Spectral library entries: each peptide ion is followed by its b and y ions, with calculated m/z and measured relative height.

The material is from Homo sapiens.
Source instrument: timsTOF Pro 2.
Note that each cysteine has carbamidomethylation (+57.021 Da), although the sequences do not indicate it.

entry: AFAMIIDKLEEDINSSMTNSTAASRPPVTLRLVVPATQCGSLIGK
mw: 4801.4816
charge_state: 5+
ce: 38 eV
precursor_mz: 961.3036
ions:
  - {mz: 317.218, intensity: 507, annotation: "y3+"}
  - {mz: 367.697, intensity: 428, annotation: "y7++"}
  - {mz: 421.190, intensity: 537, annotation: "b4+"}
  - {mz: 431.726, intensity: 999, annotation: "y8++"}
  - {mz: 445.744, intensity: 428, annotation: "b8++"}
  - {mz: 482.250, intensity: 625, annotation: "y9++"}
  - {mz: 502.286, intensity: 566, annotation: "b9++"}
  - {mz: 534.274, intensity: 458, annotation: "b5+"}
  - {mz: 566.295, intensity: 409, annotation: "y11++"}
  - {mz: 566.807, intensity: 561, annotation: "b10++"}
  - {mz: 574.356, intensity: 409, annotation: "y6+"}
  - {mz: 631.328, intensity: 551, annotation: "b11++"}
  - {mz: 647.359, intensity: 384, annotation: "b6+"}
  - {mz: 688.842, intensity: 605, annotation: "b12++"}
  - {mz: 734.387, intensity: 305, annotation: "y7+"}
  - {mz: 745.384, intensity: 350, annotation: "b13++"}
  - {mz: 802.405, intensity: 600, annotation: "b14++"}
  - {mz: 845.921, intensity: 753, annotation: "b15++"}
  - {mz: 862.445, intensity: 340, annotation: "y8+"}
  - {mz: 889.438, intensity: 300, annotation: "b16++"}
  - {mz: 890.480, intensity: 354, annotation: "b8+"}
  - {mz: 954.958, intensity: 354, annotation: "b17++"}
  - {mz: 963.493, intensity: 763, annotation: "y9+"}
  - {mz: 1003.565, intensity: 285, annotation: "b9+"}
  - {mz: 1005.082, intensity: 580, annotation: "y19++"}
  - {mz: 1005.482, intensity: 162, annotation: "b18++"}
  - {mz: 1106.019, intensity: 315, annotation: "b20++"}
  - {mz: 1132.607, intensity: 433, annotation: "b10+"}

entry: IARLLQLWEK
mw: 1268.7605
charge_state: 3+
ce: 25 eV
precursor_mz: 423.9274
ions:
  - {mz: 276.155, intensity: 178, annotation: "y2+"}
  - {mz: 454.314, intensity: 516, annotation: "b4+"}
  - {mz: 462.235, intensity: 274, annotation: "y3+"}
  - {mz: 543.327, intensity: 266, annotation: "y8++"}
  - {mz: 562.335, intensity: 295, annotation: "b9++"}
  - {mz: 567.398, intensity: 165, annotation: "b5+"}
  - {mz: 575.319, intensity: 364, annotation: "y4+"}
  - {mz: 578.846, intensity: 999, annotation: "y9++"}
  - {mz: 695.456, intensity: 263, annotation: "b6+"}
  - {mz: 703.377, intensity: 207, annotation: "y5+"}
  - {mz: 808.540, intensity: 149, annotation: "b7+"}
  - {mz: 816.461, intensity: 234, annotation: "y6+"}

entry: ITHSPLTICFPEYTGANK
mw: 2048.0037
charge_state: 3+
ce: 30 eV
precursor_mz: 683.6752
ions:
  - {mz: 332.193, intensity: 228, annotation: "y3+"}
  - {mz: 389.214, intensity: 159, annotation: "y4+"}
  - {mz: 432.253, intensity: 266, annotation: "b8++"}
  - {mz: 439.230, intensity: 190, annotation: "b4+"}
  - {mz: 440.214, intensity: 923, annotation: "y8++"}
  - {mz: 490.262, intensity: 257, annotation: "y5+"}
  - {mz: 512.268, intensity: 495, annotation: "b9++"}
  - {mz: 513.748, intensity: 212, annotation: "y9++"}
  - {mz: 536.283, intensity: 128, annotation: "b5+"}
  - {mz: 585.802, intensity: 193, annotation: "b10++"}
  - {mz: 593.763, intensity: 226, annotation: "y10++"}
  - {mz: 649.367, intensity: 416, annotation: "b6+"}
  - {mz: 653.325, intensity: 162, annotation: "y6+"}
  - {mz: 700.829, intensity: 181, annotation: "y12++"}
  - {mz: 750.414, intensity: 471, annotation: "b7+"}
  - {mz: 782.368, intensity: 226, annotation: "y7+"}
  - {mz: 859.416, intensity: 140, annotation: "b15++"}
  - {mz: 863.499, intensity: 435, annotation: "b8+"}
  - {mz: 879.421, intensity: 999, annotation: "y8+"}
  - {mz: 1023.529, intensity: 81, annotation: "b9+"}
  - {mz: 1026.489, intensity: 238, annotation: "y9+"}
  - {mz: 1170.598, intensity: 166, annotation: "b10+"}
  - {mz: 1186.520, intensity: 147, annotation: "y10+"}
  - {mz: 1400.651, intensity: 97, annotation: "y12+"}

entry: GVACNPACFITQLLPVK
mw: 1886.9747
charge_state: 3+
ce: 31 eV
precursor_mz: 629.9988
ions:
  - {mz: 399.758, intensity: 999, annotation: "y7++"}
  - {mz: 502.208, intensity: 572, annotation: "b5+"}
  - {mz: 569.402, intensity: 589, annotation: "y5+"}
  - {mz: 697.461, intensity: 307, annotation: "y6+"}
  - {mz: 798.508, intensity: 734, annotation: "y7+"}
  - {mz: 830.328, intensity: 700, annotation: "b8+"}
  - {mz: 911.592, intensity: 820, annotation: "y8+"}

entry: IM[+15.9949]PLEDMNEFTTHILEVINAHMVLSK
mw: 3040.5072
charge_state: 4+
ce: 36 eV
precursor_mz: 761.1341
ions:
  - {mz: 234.145, intensity: 631, annotation: "y2+"}
  - {mz: 261.127, intensity: 483, annotation: "b2+"}
  - {mz: 347.229, intensity: 315, annotation: "y3+"}
  - {mz: 446.297, intensity: 258, annotation: "y4+"}
  - {mz: 471.264, intensity: 478, annotation: "b4+"}
  - {mz: 577.338, intensity: 239, annotation: "y5+"}
  - {mz: 620.840, intensity: 440, annotation: "y11++"}
  - {mz: 677.382, intensity: 688, annotation: "y12++"}
  - {mz: 714.397, intensity: 249, annotation: "y6+"}
  - {mz: 715.333, intensity: 469, annotation: "b6+"}
  - {mz: 733.924, intensity: 579, annotation: "y13++"}
  - {mz: 785.434, intensity: 373, annotation: "y7+"}
  - {mz: 802.453, intensity: 932, annotation: "y14++"}
  - {mz: 846.374, intensity: 253, annotation: "b7+"}
  - {mz: 852.977, intensity: 579, annotation: "y15++"}
  - {mz: 899.477, intensity: 999, annotation: "y8+"}
  - {mz: 903.501, intensity: 483, annotation: "y16++"}
  - {mz: 965.950, intensity: 679, annotation: "b16++"}
  - {mz: 977.035, intensity: 478, annotation: "y17++"}
  - {mz: 1012.561, intensity: 579, annotation: "y9+"}
  - {mz: 1015.484, intensity: 320, annotation: "b17++"}
  - {mz: 1089.459, intensity: 425, annotation: "b9+"}
  - {mz: 1098.578, intensity: 349, annotation: "y19++"}
  - {mz: 1111.629, intensity: 134, annotation: "y10+"}
  - {mz: 1221.611, intensity: 411, annotation: "y21++"}
  - {mz: 1240.672, intensity: 306, annotation: "y11+"}
  - {mz: 1286.133, intensity: 693, annotation: "y22++"}
  - {mz: 1342.675, intensity: 287, annotation: "y23++"}
  - {mz: 1353.756, intensity: 210, annotation: "y12+"}
  - {mz: 1466.840, intensity: 296, annotation: "y13+"}

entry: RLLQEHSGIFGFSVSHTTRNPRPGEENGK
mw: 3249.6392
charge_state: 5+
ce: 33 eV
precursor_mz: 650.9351
ions:
  - {mz: 318.177, intensity: 289, annotation: "y3+"}
  - {mz: 389.222, intensity: 999, annotation: "b6++"}
  - {mz: 432.738, intensity: 391, annotation: "b7++"}
  - {mz: 461.249, intensity: 370, annotation: "b8++"}
  - {mz: 511.335, intensity: 123, annotation: "b4+"}
  - {mz: 517.791, intensity: 433, annotation: "b9++"}
  - {mz: 591.325, intensity: 418, annotation: "b10++"}
  - {mz: 619.836, intensity: 412, annotation: "b11++"}
  - {mz: 640.378, intensity: 313, annotation: "b5+"}
  - {mz: 677.845, intensity: 304, annotation: "y12++"}
  - {mz: 693.370, intensity: 545, annotation: "b12++"}
  - {mz: 730.337, intensity: 184, annotation: "y7+"}
  - {mz: 777.437, intensity: 126, annotation: "b6+"}
  - {mz: 786.420, intensity: 147, annotation: "b14++"}
  - {mz: 796.898, intensity: 63, annotation: "y14++"}
  - {mz: 921.490, intensity: 289, annotation: "b8+"}
  - {mz: 933.464, intensity: 310, annotation: "y17++"}
  - {mz: 1006.998, intensity: 30, annotation: "y18++"}
  - {mz: 1034.574, intensity: 171, annotation: "b9+"}
  - {mz: 1035.509, intensity: 364, annotation: "y19++"}
  - {mz: 1109.043, intensity: 117, annotation: "y20++"}
  - {mz: 1237.612, intensity: 114, annotation: "y23++"}

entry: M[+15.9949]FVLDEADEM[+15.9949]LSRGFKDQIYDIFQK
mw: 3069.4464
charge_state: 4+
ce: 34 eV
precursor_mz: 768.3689
ions:
  - {mz: 295.111, intensity: 825, annotation: "b2+"}
  - {mz: 394.180, intensity: 477, annotation: "b3+"}
  - {mz: 535.324, intensity: 726, annotation: "y4+"}
  - {mz: 650.351, intensity: 575, annotation: "y5+"}
  - {mz: 813.414, intensity: 999, annotation: "y6+"}
  - {mz: 926.498, intensity: 628, annotation: "y7+"}
  - {mz: 1129.527, intensity: 946, annotation: "b19++"}
  - {mz: 1160.568, intensity: 530, annotation: "y19++"}
  - {mz: 1169.584, intensity: 182, annotation: "y9+"}

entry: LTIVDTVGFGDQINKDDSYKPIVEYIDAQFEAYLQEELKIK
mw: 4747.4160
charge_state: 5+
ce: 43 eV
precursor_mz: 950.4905
ions:
  - {mz: 215.139, intensity: 999, annotation: "b2+"}
  - {mz: 260.197, intensity: 445, annotation: "y2+"}
  - {mz: 427.292, intensity: 430, annotation: "b4+"}
  - {mz: 501.376, intensity: 438, annotation: "y4+"}
  - {mz: 582.337, intensity: 707, annotation: "y9++"}
  - {mz: 617.856, intensity: 962, annotation: "y10++"}
  - {mz: 643.366, intensity: 729, annotation: "b6+"}
  - {mz: 682.377, intensity: 445, annotation: "y11++"}
  - {mz: 742.435, intensity: 321, annotation: "b7+"}
  - {mz: 887.520, intensity: 518, annotation: "y7+"}
  - {mz: 946.524, intensity: 306, annotation: "b9+"}
  - {mz: 969.515, intensity: 518, annotation: "y16++"}
  - {mz: 1000.604, intensity: 438, annotation: "y8+"}
  - {mz: 1003.546, intensity: 321, annotation: "b10+"}
  - {mz: 1163.667, intensity: 241, annotation: "y9+"}
  - {mz: 1165.102, intensity: 153, annotation: "y19++"}
  - {mz: 1234.704, intensity: 576, annotation: "y10+"}
  - {mz: 1270.170, intensity: 518, annotation: "y21++"}

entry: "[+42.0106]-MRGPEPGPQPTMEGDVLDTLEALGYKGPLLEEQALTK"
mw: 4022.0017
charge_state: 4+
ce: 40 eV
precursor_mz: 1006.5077
ions:
  - {mz: 355.668, intensity: 748, annotation: "b6++"}
  - {mz: 496.735, intensity: 553, annotation: "b9++"}
  - {mz: 595.785, intensity: 672, annotation: "b11++"}
  - {mz: 599.838, intensity: 698, annotation: "y11++"}
  - {mz: 613.276, intensity: 490, annotation: "b5+"}
  - {mz: 663.885, intensity: 641, annotation: "y12++"}
  - {mz: 689.383, intensity: 490, annotation: "y6+"}
  - {mz: 710.329, intensity: 496, annotation: "b6+"}
  - {mz: 767.350, intensity: 760, annotation: "b7+"}
  - {mz: 811.851, intensity: 980, annotation: "b15++"}
  - {mz: 830.469, intensity: 735, annotation: "y15++"}
  - {mz: 861.385, intensity: 471, annotation: "b16++"}
  - {mz: 930.509, intensity: 829, annotation: "y17++"}
  - {mz: 992.462, intensity: 647, annotation: "b9+"}
  - {mz: 1037.575, intensity: 779, annotation: "y19++"}
  - {mz: 1044.594, intensity: 176, annotation: "y9+"}
  - {mz: 1082.506, intensity: 521, annotation: "b20++"}
  - {mz: 1095.089, intensity: 999, annotation: "y20++"}
  - {mz: 1141.646, intensity: 289, annotation: "y10+"}
  - {mz: 1151.631, intensity: 647, annotation: "y21++"}
  - {mz: 1190.562, intensity: 320, annotation: "b11+"}
  - {mz: 1198.668, intensity: 509, annotation: "y11+"}
  - {mz: 1287.189, intensity: 509, annotation: "y24++"}
  - {mz: 1351.710, intensity: 327, annotation: "y25++"}
  - {mz: 1417.231, intensity: 408, annotation: "y26++"}
  - {mz: 1441.689, intensity: 427, annotation: "b27++"}
  - {mz: 1516.281, intensity: 421, annotation: "y28++"}

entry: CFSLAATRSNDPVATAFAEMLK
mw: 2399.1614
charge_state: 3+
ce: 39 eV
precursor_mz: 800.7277
ions:
  - {mz: 308.106, intensity: 494, annotation: "b2+"}
  - {mz: 391.237, intensity: 434, annotation: "y3+"}
  - {mz: 395.138, intensity: 717, annotation: "b3+"}
  - {mz: 491.257, intensity: 505, annotation: "y9++"}
  - {mz: 520.280, intensity: 516, annotation: "y4+"}
  - {mz: 589.318, intensity: 602, annotation: "y11++"}
  - {mz: 591.317, intensity: 472, annotation: "y5+"}
  - {mz: 612.277, intensity: 782, annotation: "b11++"}
  - {mz: 660.804, intensity: 212, annotation: "b12++"}
  - {mz: 710.338, intensity: 451, annotation: "b13++"}
  - {mz: 738.385, intensity: 358, annotation: "y6+"}
  - {mz: 745.856, intensity: 646, annotation: "b14++"}
  - {mz: 747.369, intensity: 315, annotation: "y14++"}
  - {mz: 809.423, intensity: 543, annotation: "y7+"}
  - {mz: 875.943, intensity: 527, annotation: "y16++"}
  - {mz: 907.445, intensity: 337, annotation: "b8+"}
  - {mz: 910.470, intensity: 337, annotation: "y8+"}
  - {mz: 911.462, intensity: 559, annotation: "y17++"}
  - {mz: 946.980, intensity: 369, annotation: "y18++"}
  - {mz: 981.507, intensity: 820, annotation: "y9+"}
  - {mz: 1003.522, intensity: 527, annotation: "y19++"}
  - {mz: 1047.038, intensity: 999, annotation: "y20++"}
  - {mz: 1080.576, intensity: 201, annotation: "y10+"}
  - {mz: 1120.573, intensity: 483, annotation: "y21++"}
  - {mz: 1177.629, intensity: 505, annotation: "y11+"}
  - {mz: 1223.547, intensity: 777, annotation: "b11+"}

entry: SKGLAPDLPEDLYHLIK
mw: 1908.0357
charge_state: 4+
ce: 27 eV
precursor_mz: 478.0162
ions:
  - {mz: 373.281, intensity: 793, annotation: "y3+"}
  - {mz: 391.724, intensity: 58, annotation: "b8++"}
  - {mz: 457.277, intensity: 702, annotation: "b5+"}
  - {mz: 510.340, intensity: 999, annotation: "y4+"}
  - {mz: 515.782, intensity: 168, annotation: "y8++"}
  - {mz: 669.357, intensity: 864, annotation: "b7+"}
  - {mz: 673.403, intensity: 554, annotation: "y5+"}
  - {mz: 786.487, intensity: 412, annotation: "y6+"}
  - {mz: 901.514, intensity: 400, annotation: "y7+"}
  - {mz: 1030.557, intensity: 316, annotation: "y8+"}
  - {mz: 1127.609, intensity: 284, annotation: "y9+"}

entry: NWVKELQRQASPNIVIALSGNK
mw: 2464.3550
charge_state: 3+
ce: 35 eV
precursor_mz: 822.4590
ions:
  - {mz: 301.130, intensity: 514, annotation: "b2+"}
  - {mz: 518.293, intensity: 154, annotation: "y5+"}
  - {mz: 627.341, intensity: 999, annotation: "b10++"}
  - {mz: 670.857, intensity: 874, annotation: "b11++"}
  - {mz: 702.414, intensity: 573, annotation: "y7+"}
  - {mz: 776.405, intensity: 345, annotation: "b13++"}
  - {mz: 801.483, intensity: 360, annotation: "y8+"}
  - {mz: 1083.124, intensity: 808, annotation: "y20++"}
  - {mz: 1160.132, intensity: 580, annotation: "b21++"}

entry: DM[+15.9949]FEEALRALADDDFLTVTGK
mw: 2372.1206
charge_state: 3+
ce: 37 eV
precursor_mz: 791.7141
ions:
  - {mz: 263.070, intensity: 342, annotation: "b2+"}
  - {mz: 305.182, intensity: 522, annotation: "y3+"}
  - {mz: 404.250, intensity: 675, annotation: "y4+"}
  - {mz: 410.138, intensity: 508, annotation: "b3+"}
  - {mz: 504.726, intensity: 580, annotation: "b8++"}
  - {mz: 505.298, intensity: 797, annotation: "y5+"}
  - {mz: 539.181, intensity: 324, annotation: "b4+"}
  - {mz: 540.245, intensity: 580, annotation: "b9++"}
  - {mz: 591.288, intensity: 301, annotation: "y11++"}
  - {mz: 596.787, intensity: 171, annotation: "b10++"}
  - {mz: 618.382, intensity: 441, annotation: "y6+"}
  - {mz: 632.306, intensity: 468, annotation: "b11++"}
  - {mz: 668.223, intensity: 239, annotation: "b5+"}
  - {mz: 683.348, intensity: 239, annotation: "y13++"}
  - {mz: 739.260, intensity: 198, annotation: "b6+"}
  - {mz: 747.332, intensity: 207, annotation: "b13++"}
  - {mz: 761.399, intensity: 342, annotation: "y14++"}
  - {mz: 765.451, intensity: 274, annotation: "y7+"}
  - {mz: 804.846, intensity: 405, annotation: "b14++"}
  - {mz: 817.941, intensity: 356, annotation: "y15++"}
  - {mz: 852.344, intensity: 364, annotation: "b7+"}
  - {mz: 853.460, intensity: 405, annotation: "y16++"}
  - {mz: 878.380, intensity: 572, annotation: "b15++"}
  - {mz: 880.477, intensity: 95, annotation: "y8+"}
  - {mz: 917.981, intensity: 999, annotation: "y17++"}
  - {mz: 934.922, intensity: 288, annotation: "b16++"}
  - {mz: 982.502, intensity: 585, annotation: "y18++"}
  - {mz: 995.504, intensity: 414, annotation: "y9+"}
  - {mz: 1008.445, intensity: 243, annotation: "b8+"}
  - {mz: 1056.036, intensity: 765, annotation: "y19++"}
  - {mz: 1079.483, intensity: 486, annotation: "b9+"}
  - {mz: 1085.504, intensity: 274, annotation: "b19++"}
  - {mz: 1110.531, intensity: 324, annotation: "y10+"}
  - {mz: 1181.568, intensity: 562, annotation: "y11+"}
  - {mz: 1192.567, intensity: 531, annotation: "b10+"}
  - {mz: 1263.604, intensity: 410, annotation: "b11+"}
  - {mz: 1294.652, intensity: 252, annotation: "y12+"}
  - {mz: 1365.690, intensity: 387, annotation: "y13+"}